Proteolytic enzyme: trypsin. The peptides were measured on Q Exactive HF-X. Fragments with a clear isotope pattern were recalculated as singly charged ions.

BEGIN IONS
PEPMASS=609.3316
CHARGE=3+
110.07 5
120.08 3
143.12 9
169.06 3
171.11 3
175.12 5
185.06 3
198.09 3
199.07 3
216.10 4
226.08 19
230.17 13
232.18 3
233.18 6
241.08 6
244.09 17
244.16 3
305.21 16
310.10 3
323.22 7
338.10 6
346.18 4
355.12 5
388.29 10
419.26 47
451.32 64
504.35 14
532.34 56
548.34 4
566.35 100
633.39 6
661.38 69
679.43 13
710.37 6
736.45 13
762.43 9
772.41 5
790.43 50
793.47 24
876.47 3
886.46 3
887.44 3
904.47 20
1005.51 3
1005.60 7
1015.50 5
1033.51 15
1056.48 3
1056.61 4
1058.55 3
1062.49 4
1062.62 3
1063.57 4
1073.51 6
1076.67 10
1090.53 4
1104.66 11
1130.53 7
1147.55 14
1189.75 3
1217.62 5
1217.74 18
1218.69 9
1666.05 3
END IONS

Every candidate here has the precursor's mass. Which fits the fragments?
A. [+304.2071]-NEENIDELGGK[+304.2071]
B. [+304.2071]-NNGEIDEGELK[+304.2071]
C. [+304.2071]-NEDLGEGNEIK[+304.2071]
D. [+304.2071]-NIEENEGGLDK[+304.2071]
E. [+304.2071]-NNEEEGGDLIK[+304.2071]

Answer D: [+304.2071]-NIEENEGGLDK[+304.2071]. Matching b and y ions: 3 for A, 2 for B, 2 for C, 13 for D and 2 for E.

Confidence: 0.99
What each peak is: 143.12 [int GL-CO]; 171.11 [int GL]; 216.10 [int EN-CO]; 226.08 [int EN-H2O]; 244.09 [int EN]; 305.21 [whole tag]; 419.26 [b1]; 451.32 [y1]; 504.35 [a2]; 532.34 [b2]; 548.34 [y2-H2O]; 566.35 [y2]; 633.39 [a3]; 661.38 [b3]; 679.43 [y3]; 736.45 [y4]; 762.43 [a4]; 772.41 [b4-H2O]; 790.43 [b4]; 793.47 [y5]; 876.47 [a5]; 886.46 [b5-H2O]; 887.44 [b5-NH3]; 904.47 [b5]; 1005.51 [a6]; 1015.50 [b6-H2O]; 1033.51 [b6]; 1073.51 [b7-NH3]; 1090.53 [b7]; 1130.53 [b8-NH3]; 1147.55 [b8]